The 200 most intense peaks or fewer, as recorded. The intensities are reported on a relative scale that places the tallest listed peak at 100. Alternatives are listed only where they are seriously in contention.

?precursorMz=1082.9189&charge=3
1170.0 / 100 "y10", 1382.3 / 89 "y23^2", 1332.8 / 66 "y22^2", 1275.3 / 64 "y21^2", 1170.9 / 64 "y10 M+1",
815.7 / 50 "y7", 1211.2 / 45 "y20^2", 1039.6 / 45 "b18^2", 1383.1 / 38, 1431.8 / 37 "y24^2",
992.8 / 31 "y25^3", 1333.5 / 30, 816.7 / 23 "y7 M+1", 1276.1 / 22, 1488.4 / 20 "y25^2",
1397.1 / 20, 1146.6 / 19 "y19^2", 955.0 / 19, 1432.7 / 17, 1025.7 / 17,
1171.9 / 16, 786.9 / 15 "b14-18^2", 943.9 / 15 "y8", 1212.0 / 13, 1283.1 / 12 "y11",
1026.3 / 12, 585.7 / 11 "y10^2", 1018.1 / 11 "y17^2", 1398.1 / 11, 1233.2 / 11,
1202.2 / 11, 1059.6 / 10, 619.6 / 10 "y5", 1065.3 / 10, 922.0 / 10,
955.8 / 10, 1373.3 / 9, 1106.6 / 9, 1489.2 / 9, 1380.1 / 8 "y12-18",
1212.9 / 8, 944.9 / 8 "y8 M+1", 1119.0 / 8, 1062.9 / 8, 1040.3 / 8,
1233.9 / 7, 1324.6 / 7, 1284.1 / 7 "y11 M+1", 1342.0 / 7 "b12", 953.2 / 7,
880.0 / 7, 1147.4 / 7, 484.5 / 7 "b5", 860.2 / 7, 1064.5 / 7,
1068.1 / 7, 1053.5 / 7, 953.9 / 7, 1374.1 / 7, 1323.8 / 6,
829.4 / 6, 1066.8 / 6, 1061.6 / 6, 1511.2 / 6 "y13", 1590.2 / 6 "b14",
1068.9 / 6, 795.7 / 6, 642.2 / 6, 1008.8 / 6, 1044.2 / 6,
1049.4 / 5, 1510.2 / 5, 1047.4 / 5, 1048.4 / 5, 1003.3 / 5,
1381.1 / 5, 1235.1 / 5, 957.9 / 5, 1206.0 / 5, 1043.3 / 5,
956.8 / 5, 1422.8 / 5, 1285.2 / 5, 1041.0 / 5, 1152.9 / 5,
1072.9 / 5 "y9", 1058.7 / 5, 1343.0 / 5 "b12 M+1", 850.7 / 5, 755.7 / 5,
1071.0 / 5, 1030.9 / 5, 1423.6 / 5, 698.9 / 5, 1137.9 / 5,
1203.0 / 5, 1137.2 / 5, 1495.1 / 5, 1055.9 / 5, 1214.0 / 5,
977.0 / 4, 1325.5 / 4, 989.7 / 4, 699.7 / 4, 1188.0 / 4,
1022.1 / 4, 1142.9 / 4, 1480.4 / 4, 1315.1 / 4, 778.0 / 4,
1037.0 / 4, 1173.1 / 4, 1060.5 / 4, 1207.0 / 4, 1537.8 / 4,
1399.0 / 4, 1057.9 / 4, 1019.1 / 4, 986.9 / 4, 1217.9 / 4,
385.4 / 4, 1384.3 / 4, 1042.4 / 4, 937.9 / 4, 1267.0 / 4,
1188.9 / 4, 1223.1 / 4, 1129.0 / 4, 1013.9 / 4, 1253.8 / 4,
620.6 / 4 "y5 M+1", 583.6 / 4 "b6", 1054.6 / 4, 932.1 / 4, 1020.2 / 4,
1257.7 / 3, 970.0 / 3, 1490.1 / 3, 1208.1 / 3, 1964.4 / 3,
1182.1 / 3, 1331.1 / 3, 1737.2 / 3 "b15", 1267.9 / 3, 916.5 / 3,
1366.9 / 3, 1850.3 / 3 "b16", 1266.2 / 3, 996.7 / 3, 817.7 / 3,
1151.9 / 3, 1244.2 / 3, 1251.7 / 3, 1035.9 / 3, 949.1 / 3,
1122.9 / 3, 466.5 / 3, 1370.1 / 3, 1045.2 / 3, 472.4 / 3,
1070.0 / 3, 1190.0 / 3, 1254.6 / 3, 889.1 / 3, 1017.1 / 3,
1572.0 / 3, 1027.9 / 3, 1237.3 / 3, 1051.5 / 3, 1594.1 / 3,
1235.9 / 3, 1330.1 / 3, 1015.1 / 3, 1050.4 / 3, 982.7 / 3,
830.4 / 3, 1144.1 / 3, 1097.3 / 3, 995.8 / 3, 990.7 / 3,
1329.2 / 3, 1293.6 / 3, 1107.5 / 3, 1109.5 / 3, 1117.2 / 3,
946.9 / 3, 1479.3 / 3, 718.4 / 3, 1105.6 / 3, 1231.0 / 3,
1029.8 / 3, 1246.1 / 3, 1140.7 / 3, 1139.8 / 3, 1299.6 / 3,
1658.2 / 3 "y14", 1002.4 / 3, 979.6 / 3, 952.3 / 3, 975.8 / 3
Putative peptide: TAVLVVDKEEQEFTFLN(+0.98)LPEKPVPSFLR
Estimated confidence: likely, 70%
Other contenders: TAVLVVDKEEQ(+0.98)EFTFLNLPEKPVPSFLR [long shot, 10%]
Too few site-determining ions to place the modification firmly.

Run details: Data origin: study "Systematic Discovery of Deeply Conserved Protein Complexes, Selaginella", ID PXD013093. The sample comes from Selaginella moellendorffii. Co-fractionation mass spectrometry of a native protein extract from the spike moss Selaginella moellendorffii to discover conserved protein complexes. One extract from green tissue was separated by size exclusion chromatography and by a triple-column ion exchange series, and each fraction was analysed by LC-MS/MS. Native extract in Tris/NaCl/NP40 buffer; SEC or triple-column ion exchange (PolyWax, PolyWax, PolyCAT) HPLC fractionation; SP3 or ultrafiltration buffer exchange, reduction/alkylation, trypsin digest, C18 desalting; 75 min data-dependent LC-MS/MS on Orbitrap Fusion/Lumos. Sample details: run type: fraction series; material: green tissue; extract: native protein extract, size exclusion chromatography; fraction: SEC fraction 23. Protease used: trypsin. Instrument of acquisition: Orbitrap Fusion Lumos. Fragment m/z values are accurate only to about 0.5.